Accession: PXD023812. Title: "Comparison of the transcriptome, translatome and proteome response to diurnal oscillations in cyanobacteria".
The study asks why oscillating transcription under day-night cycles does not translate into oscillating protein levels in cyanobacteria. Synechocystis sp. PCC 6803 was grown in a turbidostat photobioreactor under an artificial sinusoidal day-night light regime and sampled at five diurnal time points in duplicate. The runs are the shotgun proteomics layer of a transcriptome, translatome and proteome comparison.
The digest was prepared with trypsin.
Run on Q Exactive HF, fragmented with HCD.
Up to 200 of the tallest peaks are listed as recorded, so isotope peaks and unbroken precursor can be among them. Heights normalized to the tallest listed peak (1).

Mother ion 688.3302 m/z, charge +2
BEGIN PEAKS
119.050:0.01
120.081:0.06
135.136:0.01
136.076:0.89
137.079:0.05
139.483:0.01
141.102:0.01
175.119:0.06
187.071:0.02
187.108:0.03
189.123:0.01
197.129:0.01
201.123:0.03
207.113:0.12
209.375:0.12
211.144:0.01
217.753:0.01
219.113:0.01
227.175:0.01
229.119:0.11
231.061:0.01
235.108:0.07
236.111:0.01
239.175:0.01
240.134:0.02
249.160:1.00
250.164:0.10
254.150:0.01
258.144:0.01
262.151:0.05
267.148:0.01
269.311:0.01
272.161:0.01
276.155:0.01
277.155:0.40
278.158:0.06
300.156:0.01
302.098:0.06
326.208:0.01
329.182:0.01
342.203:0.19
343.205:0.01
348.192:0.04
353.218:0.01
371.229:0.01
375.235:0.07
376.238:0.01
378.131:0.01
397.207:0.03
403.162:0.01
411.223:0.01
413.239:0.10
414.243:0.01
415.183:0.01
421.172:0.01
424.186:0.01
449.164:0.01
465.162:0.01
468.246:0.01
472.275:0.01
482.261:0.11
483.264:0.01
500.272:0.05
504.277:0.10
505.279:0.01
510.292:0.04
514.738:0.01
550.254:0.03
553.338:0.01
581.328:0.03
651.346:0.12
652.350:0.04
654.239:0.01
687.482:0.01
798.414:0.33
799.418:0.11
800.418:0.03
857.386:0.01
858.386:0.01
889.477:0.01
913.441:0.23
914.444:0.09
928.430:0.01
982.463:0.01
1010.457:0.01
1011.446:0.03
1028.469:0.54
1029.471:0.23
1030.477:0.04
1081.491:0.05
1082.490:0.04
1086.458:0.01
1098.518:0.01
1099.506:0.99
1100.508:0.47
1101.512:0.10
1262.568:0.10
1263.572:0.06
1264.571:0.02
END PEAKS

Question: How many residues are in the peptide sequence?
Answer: Peptide length = 11 residues.

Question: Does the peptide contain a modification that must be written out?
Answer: Yes. Present: deamidation on N4.

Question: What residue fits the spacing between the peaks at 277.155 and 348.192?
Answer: The peaks are 71.037 apart, matching alanine (A) with residue mass 71.037.

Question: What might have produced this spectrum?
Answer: LYAN[Deamidated]DFFELSR
P(correct): 99%
Other possibilities: n/a

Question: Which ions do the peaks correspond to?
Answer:
175.12	y1
262.15	y2
375.24	y3
504.28	y4
651.35	y5
798.41	y6
913.44	y7
1028.47	y8
514.74	y8(2+)
1099.51	y9
550.25	y9(2+)
1262.57	y10
277.16	b2
348.19	b3
1010.46	y8-18
1011.45	y8-17
1081.49	y9-18
249.16	a2
187.07	internal-AN[Deamidated]
201.12	internal-LS
207.11	internal-YA-28
231.06	internal-N[Deamidated]D
235.11	internal-YA
302.10	internal-AN[Deamidated]D
378.13	internal-N[Deamidated]DF
424.19	internal-FFE
449.16	internal-AN[Deamidated]DF
465.16	internal-YAN[Deamidated]D
120.08	imm F
136.08	imm Y
137.08	imm Y iso1
236.11	internal-YA iso1
250.16	a2 iso1
278.16	b2 iso1
376.24	y3 iso1
505.28	y4 iso1
652.35	y5 iso1
799.42	y6 iso1
800.42	y6 iso2
914.44	y7 iso1
1029.47	y8 iso1
1030.48	y8 iso2
1082.49	y9-18 iso1
1100.51	y9 iso1
1101.51	y9 iso2
1263.57	y10 iso1
1264.57	y10 iso2

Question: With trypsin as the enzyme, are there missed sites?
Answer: No missed sites.

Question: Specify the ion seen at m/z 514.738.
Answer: The peak at m/z 514.738 is assigned to y8(2+), which represents the last 8 residues (NDFFELSR), charge 2+.